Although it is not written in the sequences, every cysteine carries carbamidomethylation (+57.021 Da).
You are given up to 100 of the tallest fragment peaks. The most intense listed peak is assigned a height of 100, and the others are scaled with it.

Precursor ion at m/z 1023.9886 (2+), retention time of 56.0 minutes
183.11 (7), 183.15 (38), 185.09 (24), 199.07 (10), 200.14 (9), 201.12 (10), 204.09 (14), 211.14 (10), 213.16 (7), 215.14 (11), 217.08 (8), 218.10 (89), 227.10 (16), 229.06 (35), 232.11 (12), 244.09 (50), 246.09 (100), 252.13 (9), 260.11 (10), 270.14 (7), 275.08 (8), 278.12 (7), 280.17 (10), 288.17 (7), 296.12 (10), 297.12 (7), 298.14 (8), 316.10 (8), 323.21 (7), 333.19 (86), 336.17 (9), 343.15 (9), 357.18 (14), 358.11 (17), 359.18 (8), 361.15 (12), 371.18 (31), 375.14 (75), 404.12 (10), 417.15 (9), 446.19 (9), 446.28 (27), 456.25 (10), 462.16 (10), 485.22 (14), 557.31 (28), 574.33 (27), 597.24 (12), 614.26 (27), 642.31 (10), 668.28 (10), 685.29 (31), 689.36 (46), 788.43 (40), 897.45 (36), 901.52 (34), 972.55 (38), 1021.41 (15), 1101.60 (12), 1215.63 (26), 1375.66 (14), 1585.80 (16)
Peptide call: NMESPLCNEALVDQLWK 99%
Elemental formula: C88H139N23O29S2; Calculated mass: 2045.9550 Da; Precursor error: +3.7 ppm; Cleavages seen: 13 of 16
Assigned peaks: 183.15 is internal PL-28; 185.09 is internal SP; 199.07 is internal ES-18; 211.14 is internal PL; 213.16 is internal LV; 217.08 is internal ES; 218.10 is a2; 229.06 is b2-17; 244.09 is internal NE; 246.09 is b2; 275.08 is internal CN; 333.19 is y2; 357.18 is internal DQL; 358.11 is b3-17; 371.18 is internal PLC; 375.14 is b3; 404.12 is internal CNE; 446.28 is y3; 456.25 is internal LVDQ; 462.16 is b4; 485.22 is internal PLCN; 557.31 is y4-17; 574.33 is y4; 614.26 is internal PLCNE; 689.36 is y5; 788.43 is y6; 901.52 is y7; 972.55 is y8; 1101.60 is y9; 1215.63 is y10; 1375.66 is y11; 1585.80 is y13

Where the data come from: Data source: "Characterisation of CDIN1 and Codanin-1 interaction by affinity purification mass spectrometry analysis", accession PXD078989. In terms of species, the sample is from Homo sapiens. The sample: strain: HUDEP-2. Enzyme: trypsin. Spectra from Q Exactive, fragmentation method HCD.